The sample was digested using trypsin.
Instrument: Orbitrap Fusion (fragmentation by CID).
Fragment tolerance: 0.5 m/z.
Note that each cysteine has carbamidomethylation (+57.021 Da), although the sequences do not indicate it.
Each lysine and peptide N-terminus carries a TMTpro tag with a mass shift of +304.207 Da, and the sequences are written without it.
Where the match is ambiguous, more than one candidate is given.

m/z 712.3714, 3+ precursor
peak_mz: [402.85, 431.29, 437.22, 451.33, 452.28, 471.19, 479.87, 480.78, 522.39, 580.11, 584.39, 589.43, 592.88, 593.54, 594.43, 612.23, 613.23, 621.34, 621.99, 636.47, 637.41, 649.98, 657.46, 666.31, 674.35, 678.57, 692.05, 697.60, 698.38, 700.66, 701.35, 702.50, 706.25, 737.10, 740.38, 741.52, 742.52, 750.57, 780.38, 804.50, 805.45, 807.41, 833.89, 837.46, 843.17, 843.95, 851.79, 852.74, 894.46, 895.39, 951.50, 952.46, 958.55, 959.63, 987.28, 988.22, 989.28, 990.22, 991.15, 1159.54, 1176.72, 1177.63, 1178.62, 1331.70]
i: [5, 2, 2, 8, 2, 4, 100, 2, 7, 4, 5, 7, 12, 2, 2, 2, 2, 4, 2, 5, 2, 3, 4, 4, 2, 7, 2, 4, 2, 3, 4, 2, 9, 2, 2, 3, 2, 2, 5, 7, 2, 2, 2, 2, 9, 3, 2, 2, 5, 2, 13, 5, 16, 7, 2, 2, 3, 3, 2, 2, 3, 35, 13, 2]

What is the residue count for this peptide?
Residues: 17.

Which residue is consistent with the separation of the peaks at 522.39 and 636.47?
A gap of 114.08 fits asparagine (N), residue mass 114.04.

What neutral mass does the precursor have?
Mass (neutral) 2134.092 Da, computed as (m/z − 1.00728) × 3.

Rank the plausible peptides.
SAMGEGGGPEPGPANAK
Confidence: 99%
Next best: none in contention

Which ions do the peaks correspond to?
402.85 [y5++] | 451.33 [y1] | 452.28 [y1 13C] | 479.87 [y7++] | 522.39 [y2] | 589.43 [b10++] | 592.88 [y9++] | 621.34 [y10++] | 636.47 [y3] | 637.41 [y3 13C] | 649.98 [y11++] | 657.46 [b12-H2O++] | 666.31 [b12++] | 678.57 [y12++] | 741.52 [b14-H2O++] | 750.57 [b14++] | 780.38 [b5] | 804.50 [y5] | 805.45 [y5 13C] | 807.41 [b15++] | 837.46 [b6] | 843.17 [b16++] | 894.46 [b7] | 895.39 [b7 13C] | 951.50 [b8] | 952.46 [b8 13C] | 958.55 [y7] | 959.63 [y7 13C] | 1159.54 [b10-H2O] | 1177.63 [b10] | 1178.62 [b10 13C]

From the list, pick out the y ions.
y1, y2, y3, y5, y7, y9, y10, y11 and y12.

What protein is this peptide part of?
Amyloid beta precursor protein binding family B member 1 (APBB1, O00213), residues 52 to 68.

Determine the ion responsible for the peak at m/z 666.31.
The ion b12++ accounts for m/z 666.31: the first 12 residues (SAMGEGGGPEPG), charge 2+.